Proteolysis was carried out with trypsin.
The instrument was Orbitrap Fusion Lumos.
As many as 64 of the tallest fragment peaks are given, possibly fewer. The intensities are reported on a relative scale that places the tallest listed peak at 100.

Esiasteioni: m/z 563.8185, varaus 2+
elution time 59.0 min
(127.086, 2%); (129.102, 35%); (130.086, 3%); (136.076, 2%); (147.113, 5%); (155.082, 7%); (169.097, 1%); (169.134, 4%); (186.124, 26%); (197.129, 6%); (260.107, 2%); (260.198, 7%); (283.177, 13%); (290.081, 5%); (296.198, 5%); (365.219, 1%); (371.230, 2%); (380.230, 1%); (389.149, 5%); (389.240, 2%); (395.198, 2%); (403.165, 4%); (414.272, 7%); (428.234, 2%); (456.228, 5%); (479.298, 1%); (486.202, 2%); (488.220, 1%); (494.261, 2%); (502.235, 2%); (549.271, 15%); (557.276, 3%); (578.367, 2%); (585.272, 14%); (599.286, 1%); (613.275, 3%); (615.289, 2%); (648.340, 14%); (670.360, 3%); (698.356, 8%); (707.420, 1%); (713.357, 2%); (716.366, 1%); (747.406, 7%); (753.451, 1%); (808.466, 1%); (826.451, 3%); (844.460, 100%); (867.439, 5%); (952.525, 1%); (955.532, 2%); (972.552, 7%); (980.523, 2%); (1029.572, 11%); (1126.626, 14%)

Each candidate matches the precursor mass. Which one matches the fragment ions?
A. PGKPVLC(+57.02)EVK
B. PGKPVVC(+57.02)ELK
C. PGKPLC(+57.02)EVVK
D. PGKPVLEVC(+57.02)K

Select B (PGKPVVC(+57.02)ELK).

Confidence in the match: 0.99
Peaks accounted for:
y1	147.113
y2	260.198
y3	389.240
y4	549.271
y5	648.340
y6	747.406
y7	844.460
y8	972.552
y9	1029.572
b2	155.082
b3	283.177
b4	380.230
b5	479.298
b6	578.367
b8	867.439
b9	980.523
y1-H2O	129.102
y1-NH3	130.086
y3-H2O	371.230
y7-H2O	826.451
y8-NH3	955.532
a2	127.086
a9	952.525
parent	1126.626
int(PV-CO)	169.134
int(GK)	186.124
int(PV)	197.129
int(VC(+57.02))	260.107
int(C(+57.02)E)	290.081
int(PVV)	296.198
int(VC(+57.02)E)	389.149
int(C(+57.02)EL)	403.165
int(PVVC(+57.02))	456.228
int(VVC(+57.02)E)	488.220
int(VC(+57.02)EL)	502.235
int(PVVC(+57.02)E)	585.272
int(PVVC(+57.02)EL)	698.356